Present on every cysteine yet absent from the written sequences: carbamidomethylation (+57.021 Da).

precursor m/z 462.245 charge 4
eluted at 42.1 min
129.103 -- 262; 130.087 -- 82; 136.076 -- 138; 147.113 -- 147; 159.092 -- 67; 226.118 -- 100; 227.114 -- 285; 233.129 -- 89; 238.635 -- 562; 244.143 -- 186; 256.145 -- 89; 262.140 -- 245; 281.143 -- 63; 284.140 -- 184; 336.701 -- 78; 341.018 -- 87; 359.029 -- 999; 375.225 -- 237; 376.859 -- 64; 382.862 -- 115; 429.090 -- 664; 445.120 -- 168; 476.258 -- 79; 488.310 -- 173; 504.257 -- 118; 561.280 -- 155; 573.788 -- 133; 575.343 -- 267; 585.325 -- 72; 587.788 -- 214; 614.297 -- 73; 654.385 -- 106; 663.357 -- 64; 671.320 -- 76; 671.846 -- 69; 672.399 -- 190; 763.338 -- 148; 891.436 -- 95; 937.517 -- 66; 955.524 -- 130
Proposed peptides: {"SRPYGSDKPWPSLLDK": "confident, 99%"}
Formula: C84H128N22O25
Share of listed intensity explained: 53%
Bonds covered: 11 of 15
Protein match: NF-kappa-B-activating protein (NKAP, Q8N5F7)
Organism: Homo sapiens
Marked peaks:
129.103 → y1-18
130.087 → y1-17
136.076 → imm. Y
147.113 → y1
159.092 → imm. W
227.114 → b2-17
244.143 → b2
256.145 → PW-28 internal
262.140 → y2
281.143 → b5(2+)
284.140 → PW internal
336.701 → y6(2+)
375.225 → y3
488.310 → y4
504.257 → b4
561.280 → b5
575.343 → y5
587.788 → b10(2+)
654.385 → y6-18
671.320 → b12-17(2+)
672.399 → y6
763.338 → b7
891.436 → b8
937.517 → y8-18
955.524 → y8

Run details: organism=Homo sapiens. Fragmentation was carried out by HCD.